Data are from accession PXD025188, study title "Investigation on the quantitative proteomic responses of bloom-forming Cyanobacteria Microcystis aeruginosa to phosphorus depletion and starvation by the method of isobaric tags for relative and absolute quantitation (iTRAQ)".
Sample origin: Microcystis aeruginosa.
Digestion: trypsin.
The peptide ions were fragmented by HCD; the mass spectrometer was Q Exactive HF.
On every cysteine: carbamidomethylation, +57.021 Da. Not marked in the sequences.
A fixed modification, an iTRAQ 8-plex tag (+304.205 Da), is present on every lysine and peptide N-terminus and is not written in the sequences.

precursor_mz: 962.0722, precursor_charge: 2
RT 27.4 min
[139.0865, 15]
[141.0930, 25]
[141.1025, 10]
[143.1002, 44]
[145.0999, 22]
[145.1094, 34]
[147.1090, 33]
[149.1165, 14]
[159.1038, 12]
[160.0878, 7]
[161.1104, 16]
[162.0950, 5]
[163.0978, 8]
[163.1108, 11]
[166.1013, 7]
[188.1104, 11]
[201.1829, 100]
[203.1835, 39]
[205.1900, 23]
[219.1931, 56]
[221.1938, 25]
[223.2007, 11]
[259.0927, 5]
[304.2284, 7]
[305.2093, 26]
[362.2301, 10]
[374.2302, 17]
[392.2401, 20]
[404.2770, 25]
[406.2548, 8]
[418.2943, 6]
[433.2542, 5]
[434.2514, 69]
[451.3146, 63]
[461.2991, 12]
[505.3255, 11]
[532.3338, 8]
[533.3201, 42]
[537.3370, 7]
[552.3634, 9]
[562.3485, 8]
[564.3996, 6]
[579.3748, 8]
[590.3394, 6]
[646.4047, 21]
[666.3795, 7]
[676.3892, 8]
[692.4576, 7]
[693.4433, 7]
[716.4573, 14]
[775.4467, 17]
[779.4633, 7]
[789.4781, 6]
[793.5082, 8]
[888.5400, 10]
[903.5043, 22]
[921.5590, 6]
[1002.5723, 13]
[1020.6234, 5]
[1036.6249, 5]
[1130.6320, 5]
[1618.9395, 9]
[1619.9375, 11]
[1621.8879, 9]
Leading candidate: EVIEQVQTLQK
Probability: 99%
Modified residues: only the fixed ones | Error: +0.0 ppm | Share of listed intensity explained: 31% | Bond coverage: 10 of 10 | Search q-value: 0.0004 | Protein match: Fe-S oxidoreductase (MAE_12050, B0JSY3) | Location: 253-263 | Observed mass: 1922.130 Da | Stretches of unproven order: none
Assignments:
tag ion	305.2093
a1	406.2548
b1	434.2514
y1	451.3146
a2	505.3255
b2	533.3201
y2-17	562.3485
y2	579.3748
b3	646.4047
y3	692.4576
b4	775.4467
y4	793.5082
b5	903.5043
y5	921.5590
b6	1002.5723
y6	1020.6234
b7	1130.6320
Probably mixed in: VGAGSIVGAGSIVTK/2 at m/z 962.58, with b2 461.2991, b3 532.3338, y2 552.3634, b5 676.3892, b6 789.4781, b7 888.5400, y8 1036.6249